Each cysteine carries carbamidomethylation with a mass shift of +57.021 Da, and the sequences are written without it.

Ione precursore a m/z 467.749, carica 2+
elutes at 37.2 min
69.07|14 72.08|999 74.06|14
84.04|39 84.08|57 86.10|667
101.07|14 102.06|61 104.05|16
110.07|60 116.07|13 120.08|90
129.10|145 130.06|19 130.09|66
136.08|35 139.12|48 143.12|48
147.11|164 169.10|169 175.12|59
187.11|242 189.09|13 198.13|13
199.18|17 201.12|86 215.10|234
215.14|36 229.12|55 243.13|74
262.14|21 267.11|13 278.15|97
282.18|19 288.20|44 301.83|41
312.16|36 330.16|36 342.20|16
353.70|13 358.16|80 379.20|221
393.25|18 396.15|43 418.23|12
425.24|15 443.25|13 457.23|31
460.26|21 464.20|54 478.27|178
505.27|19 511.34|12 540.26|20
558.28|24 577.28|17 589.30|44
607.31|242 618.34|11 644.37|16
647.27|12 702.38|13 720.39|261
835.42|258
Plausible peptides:
* VDIEVTMK	0.99
Modifications: none | Formula: C40H71N9O14S | Theoretical neutral mass: 933.4841 Da | Matched intensity: 81% | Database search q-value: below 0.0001 | Protein match: NADP-dependent oxidoreductase domain-containing protein (SMACR_00351, A0A8S8ZF76) | Protein's organism: Sordaria macrospora | Observed mass: 933.483 Da | Order not fixed by the main ion series: none
Fragment ions: Imm-V 72.08; Imm-L/I 86.10; y6 720.39; y7 835.42; a2 187.11; y5 607.31; b2 215.10; y3 379.20; y4 478.27; y1 147.11; y1-H2O 129.10; y2 278.15; internal VT 201.12; internal DIE 358.16; internal IE 243.13; y1-NH3 130.09; Imm-E 102.06; Imm-K-NH3 84.08; internal DI 229.12; y5-H2O 589.30; Imm-E-H2O 84.04; internal IE-CO 215.14; internal EVT 330.16; internal EVT-H2O 312.16; b4 457.23; y4-H2O 460.26; Imm-M 104.05; internal IEV 342.20; Imm-T 74.06; y6-H2O 702.38; internal IEVT 443.25

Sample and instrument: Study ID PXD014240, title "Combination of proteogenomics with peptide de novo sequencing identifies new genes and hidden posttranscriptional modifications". The sample was prepared from Sordaria macrospora. Recorded for this sample: strain: R19027 (wild type); genotype: wild type; genome: PRJNA391581; material: mycelium; time: 7 days; medium: BMM liquid medium; method: trypsin digestion, pH 8. The digestion used trypsin.